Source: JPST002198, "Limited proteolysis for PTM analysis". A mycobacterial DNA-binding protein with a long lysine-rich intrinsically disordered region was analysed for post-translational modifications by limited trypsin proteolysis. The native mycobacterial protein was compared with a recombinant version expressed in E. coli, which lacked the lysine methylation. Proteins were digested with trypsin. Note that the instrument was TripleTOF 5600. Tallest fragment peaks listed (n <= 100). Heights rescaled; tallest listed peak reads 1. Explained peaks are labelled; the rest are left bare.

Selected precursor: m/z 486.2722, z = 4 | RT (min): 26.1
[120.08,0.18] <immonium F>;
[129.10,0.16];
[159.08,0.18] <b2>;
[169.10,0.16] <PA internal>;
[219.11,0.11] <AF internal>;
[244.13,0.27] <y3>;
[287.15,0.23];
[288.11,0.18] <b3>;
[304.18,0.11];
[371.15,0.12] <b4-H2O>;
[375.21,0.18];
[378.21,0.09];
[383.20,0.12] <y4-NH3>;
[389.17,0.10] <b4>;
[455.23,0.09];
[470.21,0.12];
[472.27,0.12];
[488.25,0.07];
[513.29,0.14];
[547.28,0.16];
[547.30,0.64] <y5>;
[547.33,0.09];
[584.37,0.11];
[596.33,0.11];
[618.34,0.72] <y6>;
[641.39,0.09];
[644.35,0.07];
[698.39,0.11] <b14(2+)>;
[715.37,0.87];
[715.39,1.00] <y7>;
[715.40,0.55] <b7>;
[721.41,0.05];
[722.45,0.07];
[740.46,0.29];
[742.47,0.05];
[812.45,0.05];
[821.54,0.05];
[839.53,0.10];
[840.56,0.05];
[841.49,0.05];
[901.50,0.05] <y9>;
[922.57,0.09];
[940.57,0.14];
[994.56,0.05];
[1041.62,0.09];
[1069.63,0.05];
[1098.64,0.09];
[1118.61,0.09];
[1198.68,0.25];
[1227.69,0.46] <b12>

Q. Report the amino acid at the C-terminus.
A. Alanine (A).

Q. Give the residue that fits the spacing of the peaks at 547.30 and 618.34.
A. The residue matching the gap of 71.04 is alanine (A), residue mass 71.04.

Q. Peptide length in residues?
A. Peptide length = 19 residues.

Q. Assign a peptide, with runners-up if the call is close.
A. TGETVKVKPTSVPAFRPGA, 99%

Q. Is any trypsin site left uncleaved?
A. Total missed: 1 (after K6).

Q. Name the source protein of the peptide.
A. DNA-binding protein HupB (hup, Q9ZHC5, Mycolicibacterium smegmatis), residues 65 to 83; the same sequence is also encoded elsewhere (other genes: 1).